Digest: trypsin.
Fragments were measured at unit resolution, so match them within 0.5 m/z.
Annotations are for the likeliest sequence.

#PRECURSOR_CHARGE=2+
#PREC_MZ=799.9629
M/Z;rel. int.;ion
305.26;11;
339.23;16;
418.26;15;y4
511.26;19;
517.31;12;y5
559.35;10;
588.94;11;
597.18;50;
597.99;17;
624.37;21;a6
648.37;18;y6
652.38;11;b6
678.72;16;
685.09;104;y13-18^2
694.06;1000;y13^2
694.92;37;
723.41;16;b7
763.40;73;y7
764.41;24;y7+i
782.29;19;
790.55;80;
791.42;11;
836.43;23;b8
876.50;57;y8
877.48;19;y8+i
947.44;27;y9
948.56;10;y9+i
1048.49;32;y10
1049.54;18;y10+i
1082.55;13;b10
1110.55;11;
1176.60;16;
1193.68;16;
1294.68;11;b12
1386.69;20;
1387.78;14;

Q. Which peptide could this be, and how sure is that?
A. LVPLQTALDMVLTGK (0.99)

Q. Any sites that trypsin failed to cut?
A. No missed sites.

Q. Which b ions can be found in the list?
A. b6, b7, b8, b10 and b12.

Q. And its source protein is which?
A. Trifunctional enzyme subunit alpha, mitochondrial (CGI_10023439, K1QSX8), residues 1567 to 1581; the same sequence is also encoded elsewhere (other genes: 2).